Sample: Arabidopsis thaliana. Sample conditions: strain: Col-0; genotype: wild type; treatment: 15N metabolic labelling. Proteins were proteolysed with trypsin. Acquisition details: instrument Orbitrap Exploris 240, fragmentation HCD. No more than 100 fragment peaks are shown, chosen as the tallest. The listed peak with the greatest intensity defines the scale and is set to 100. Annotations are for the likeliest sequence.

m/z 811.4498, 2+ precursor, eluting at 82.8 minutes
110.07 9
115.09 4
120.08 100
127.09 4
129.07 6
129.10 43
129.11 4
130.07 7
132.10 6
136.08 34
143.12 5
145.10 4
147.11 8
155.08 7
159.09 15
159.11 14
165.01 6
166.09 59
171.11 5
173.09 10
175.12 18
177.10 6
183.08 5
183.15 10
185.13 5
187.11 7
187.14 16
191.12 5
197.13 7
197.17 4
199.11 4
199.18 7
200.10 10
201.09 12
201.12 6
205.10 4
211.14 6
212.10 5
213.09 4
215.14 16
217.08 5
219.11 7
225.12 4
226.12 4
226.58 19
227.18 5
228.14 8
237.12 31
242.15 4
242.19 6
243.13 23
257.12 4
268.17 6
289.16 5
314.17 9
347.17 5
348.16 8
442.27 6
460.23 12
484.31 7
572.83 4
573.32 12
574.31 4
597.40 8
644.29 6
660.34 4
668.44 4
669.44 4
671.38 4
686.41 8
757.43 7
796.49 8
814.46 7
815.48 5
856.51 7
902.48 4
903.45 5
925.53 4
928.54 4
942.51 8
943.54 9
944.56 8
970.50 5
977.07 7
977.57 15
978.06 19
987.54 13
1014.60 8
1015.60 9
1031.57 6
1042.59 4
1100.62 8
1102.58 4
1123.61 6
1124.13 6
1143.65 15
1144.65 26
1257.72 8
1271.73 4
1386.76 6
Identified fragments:
120.08,F immonium
166.09,y1
219.11,y2-H2O
237.12,y2
242.19,b2
314.17,int(ELA)
347.17,int(AQF)
348.16,y3-H2O
484.31,b4
597.40,b5
668.44,b6
796.49,b7
943.54,b8
1014.60,b9
1015.60,b9 13C
1143.65,b10
Best hit: LKLELAQFAELEAF
How sure: 99%
PTMs: none
Bonds covered: 10 of 13
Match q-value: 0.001
Protein match: ATP synthase subunit alpha, chloroplastic (atpA, P56757)
Peptide ends: one end was not made by the enzyme